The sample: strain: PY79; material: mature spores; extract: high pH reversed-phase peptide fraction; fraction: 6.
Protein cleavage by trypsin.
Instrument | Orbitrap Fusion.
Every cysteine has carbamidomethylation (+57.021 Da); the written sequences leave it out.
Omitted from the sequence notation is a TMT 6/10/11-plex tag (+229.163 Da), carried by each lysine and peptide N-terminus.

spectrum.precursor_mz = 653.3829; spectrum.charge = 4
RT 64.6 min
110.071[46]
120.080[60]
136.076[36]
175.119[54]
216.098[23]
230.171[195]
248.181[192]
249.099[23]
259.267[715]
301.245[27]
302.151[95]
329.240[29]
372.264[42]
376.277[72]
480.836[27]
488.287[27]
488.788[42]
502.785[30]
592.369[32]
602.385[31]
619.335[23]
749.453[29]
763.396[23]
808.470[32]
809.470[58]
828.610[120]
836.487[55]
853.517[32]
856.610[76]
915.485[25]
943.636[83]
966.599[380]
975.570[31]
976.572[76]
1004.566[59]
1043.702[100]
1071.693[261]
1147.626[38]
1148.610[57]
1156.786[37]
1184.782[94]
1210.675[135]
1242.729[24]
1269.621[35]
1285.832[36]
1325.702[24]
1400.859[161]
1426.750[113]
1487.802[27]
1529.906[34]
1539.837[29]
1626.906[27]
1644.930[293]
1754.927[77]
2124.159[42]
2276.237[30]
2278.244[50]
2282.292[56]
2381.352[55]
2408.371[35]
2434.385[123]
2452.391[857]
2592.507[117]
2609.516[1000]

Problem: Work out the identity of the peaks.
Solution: y1 = 175.119, y5 = 853.517, y6 = 966.599, y8 = 1210.675, y9 = 1325.702, y10 = 1426.750, y11 = 1539.837, y13 = 1754.927, y16 = 2282.292, b1 = 329.240, b3++ = 372.264, b4 = 856.610, b5 = 943.636, b6 = 1071.693, b7 = 1184.782, b8 = 1285.832, b9 = 1400.859, b10 = 1529.906, b11 = 1644.930, y3-NH3 = 602.385, y4-NH3 = 749.453, y5-NH3 = 836.487, b11-H2O = 1626.906, a1 = 301.245, a4 = 828.610, a6 = 1043.702, a7 = 1156.786, internal-FSK = 592.369, imm. F = 120.080, whole tag = 230.171

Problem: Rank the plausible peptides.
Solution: VKGISQITDEDISFSKR, 0.99

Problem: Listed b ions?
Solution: b1, b3, b4, b5, b6, b7, b8, b9, b10 and b11.

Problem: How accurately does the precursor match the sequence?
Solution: theoretical_mz=653.3822; error=+1.1 ppm.

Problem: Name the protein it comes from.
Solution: Homoserine dehydrogenase (hom, P19582), residues 225 to 241.